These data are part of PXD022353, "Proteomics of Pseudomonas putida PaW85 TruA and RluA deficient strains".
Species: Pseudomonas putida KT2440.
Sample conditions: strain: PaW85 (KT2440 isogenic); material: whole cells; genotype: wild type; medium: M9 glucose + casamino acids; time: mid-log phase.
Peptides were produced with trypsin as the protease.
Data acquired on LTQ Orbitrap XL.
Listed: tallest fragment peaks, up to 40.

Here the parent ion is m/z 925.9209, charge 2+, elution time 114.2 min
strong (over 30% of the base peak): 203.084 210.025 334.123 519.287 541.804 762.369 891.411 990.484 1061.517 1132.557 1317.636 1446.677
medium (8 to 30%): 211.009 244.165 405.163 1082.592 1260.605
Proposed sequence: AMMAEGQAAVEGADGSSLR
Estimated confidence: 0.99
Modifications: none
Precursor error: -1.4 ppm
Explained intensity: 80%
Bonds covered: 11 of 18
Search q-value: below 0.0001
Protein match: Acetyl-coenzyme A synthetase 1 (acsA1, Q88EH6)
Organism: Pseudomonas putida
Neutral mass: 1849.827 Da
Labelled peaks: {"891.411": "y9", "1061.517": "y11", "1132.557": "y12", "1317.636": "y14", "990.484": "y10", "762.369": "y8", "519.287": "y5", "203.084": "b2", "334.123": "b3", "1446.677": "y15", "405.163": "b4", "1260.605": "y13"}